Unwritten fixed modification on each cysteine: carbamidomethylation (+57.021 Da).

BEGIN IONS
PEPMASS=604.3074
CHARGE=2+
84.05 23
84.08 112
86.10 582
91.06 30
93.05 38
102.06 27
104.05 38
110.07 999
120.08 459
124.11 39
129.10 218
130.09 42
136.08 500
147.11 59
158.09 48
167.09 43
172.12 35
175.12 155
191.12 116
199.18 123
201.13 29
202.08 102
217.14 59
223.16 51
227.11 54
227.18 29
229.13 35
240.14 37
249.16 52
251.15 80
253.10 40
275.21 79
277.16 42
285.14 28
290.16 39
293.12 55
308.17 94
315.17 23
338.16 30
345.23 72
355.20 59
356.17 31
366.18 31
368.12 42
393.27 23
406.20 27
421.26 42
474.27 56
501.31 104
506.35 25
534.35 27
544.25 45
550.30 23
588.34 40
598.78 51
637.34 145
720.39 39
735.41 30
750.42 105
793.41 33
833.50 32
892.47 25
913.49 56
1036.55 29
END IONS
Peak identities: none made
Best candidate: unidentified

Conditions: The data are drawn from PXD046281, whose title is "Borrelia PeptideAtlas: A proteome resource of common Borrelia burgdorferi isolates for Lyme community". Taxon: Borreliella burgdorferi. Recorded for this sample: strain: B31; time: stationary phase; method: Q Exactive.